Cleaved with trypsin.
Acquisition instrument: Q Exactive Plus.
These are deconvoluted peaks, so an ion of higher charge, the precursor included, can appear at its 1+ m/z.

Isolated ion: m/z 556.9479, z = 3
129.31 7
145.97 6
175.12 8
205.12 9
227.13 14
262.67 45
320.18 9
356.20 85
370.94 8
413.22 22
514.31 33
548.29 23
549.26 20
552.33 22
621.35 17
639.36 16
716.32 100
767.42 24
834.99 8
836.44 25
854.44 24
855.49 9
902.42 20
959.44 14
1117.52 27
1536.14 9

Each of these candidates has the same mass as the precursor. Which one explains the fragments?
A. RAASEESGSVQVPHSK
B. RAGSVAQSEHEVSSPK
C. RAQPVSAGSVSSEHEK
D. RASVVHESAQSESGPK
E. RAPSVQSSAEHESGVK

Option C.

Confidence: 99%
Peak identities:
  413.22 y3
  716.32 y6
  902.42 y8
  959.44 y9
  1117.52 y11
  356.20 b3
  227.13 b4++
  552.33 b5
  639.36 b6
  320.18 b6++
  767.42 b8
  854.44 b9
  621.35 b6-H2O
  836.44 b9-H2O